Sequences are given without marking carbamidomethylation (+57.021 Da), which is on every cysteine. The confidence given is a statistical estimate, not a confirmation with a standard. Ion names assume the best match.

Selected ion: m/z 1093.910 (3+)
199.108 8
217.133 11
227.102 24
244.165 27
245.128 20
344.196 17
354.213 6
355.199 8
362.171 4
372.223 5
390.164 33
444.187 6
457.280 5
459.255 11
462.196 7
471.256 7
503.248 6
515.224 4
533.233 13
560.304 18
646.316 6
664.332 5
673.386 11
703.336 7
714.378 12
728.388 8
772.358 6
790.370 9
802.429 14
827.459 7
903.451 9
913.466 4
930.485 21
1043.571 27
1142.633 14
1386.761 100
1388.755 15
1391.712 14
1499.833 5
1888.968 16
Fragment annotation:
  244.17 y2
  372.22 y3
  459.26 y4
  560.30 y5
  673.39 y6
  802.43 y7
  930.49 y8
  1043.57 y9
  1142.63 y10
  1386.76 y12
  1499.83 y13
  664.33 b7
  1391.71 b15
  354.21 y3-18
  355.20 y3-17
  913.47 y8-17
  462.20 b5-18
  533.23 b6-18
  646.32 b7-18
  703.34 b8-18
  790.37 b9-18
  903.45 b10-18
  199.11 internal PE-28
  217.13 internal PF-28
  227.10 internal PE
  245.13 internal PF
  344.20 internal PFV
  390.16 internal PEY
  457.28 internal LPFV
  503.25 internal LPEY
  714.38 internal PFVLQE
Possible sequences:
#1 SAASYALGSISVGNLPEYLPFVLQEITSQPK: 0.90
Order not shown by the fragments: S1-L7, G8-L15, P16-Y18, P20-F21, P30-K31

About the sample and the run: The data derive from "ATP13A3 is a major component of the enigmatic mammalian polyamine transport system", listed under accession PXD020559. The sample comes from Cricetulus griseus. Recorded for this sample: strain: CHO cells; material: cells; extract: membrane fraction. The digesting enzyme was trypsin. Note that the instrument was Q Exactive HF. The software merged each recognised isotope cluster into one peak at charge 1.